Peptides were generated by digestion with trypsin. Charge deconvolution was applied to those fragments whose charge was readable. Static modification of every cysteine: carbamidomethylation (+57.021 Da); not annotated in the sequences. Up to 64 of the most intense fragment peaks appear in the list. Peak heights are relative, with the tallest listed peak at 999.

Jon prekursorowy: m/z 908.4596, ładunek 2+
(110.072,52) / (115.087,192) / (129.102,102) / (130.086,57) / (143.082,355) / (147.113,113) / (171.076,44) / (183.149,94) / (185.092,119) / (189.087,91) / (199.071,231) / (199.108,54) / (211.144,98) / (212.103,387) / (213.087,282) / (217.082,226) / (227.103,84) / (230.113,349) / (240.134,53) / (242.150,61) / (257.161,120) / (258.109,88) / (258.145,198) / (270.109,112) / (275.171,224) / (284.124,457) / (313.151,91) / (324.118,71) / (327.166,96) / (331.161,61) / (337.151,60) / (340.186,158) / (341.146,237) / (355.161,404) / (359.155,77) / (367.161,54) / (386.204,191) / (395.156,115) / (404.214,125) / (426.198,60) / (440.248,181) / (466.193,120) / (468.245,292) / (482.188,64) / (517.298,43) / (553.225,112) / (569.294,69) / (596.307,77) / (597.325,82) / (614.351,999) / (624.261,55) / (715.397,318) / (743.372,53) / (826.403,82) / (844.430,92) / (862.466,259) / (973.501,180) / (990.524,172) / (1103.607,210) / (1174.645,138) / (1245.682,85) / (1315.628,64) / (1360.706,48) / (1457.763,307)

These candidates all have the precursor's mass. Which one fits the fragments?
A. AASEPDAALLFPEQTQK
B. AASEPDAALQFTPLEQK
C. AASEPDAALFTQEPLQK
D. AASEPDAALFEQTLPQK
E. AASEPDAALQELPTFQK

The answer is B. b and y ion matches: 12 for A, 16 for B, 13 for C, 12 for D and 13 for E.

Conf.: 0.99
Peaks accounted for:
614.351 y5
284.124 PDA internal
355.161 PDAA internal
212.103 b3-H2O
143.082 b2
230.113 b3
715.397 y6
1457.763 y13
468.245 PLEQ internal
213.087 PD internal
862.466 y7
341.146 b4-H2O
199.071 SE-H2O internal
217.082 SE internal
275.171 y2
1103.607 y9
258.145 y2-NH3
115.087 a2
386.204 y3-H2O
973.501 y8-NH3
990.524 y8
340.186 PLE internal
1174.645 y10
404.214 y3
257.161 y2-H2O
185.092 PD-CO internal
147.113 y1
553.225 b6-H2O
129.102 y1-H2O
211.144 PL internal
183.149 PL-CO internal
189.087 SE-CO internal
258.109 EQ internal
1245.682 y11
227.103 EP internal
597.325 y5-NH3
359.155 b4
596.307 PDAALQ internal
242.150 LQ internal
331.161 a4
130.086 y1-NH3
624.261 b7-H2O
199.108 TP internal
1360.706 y12
517.298 y4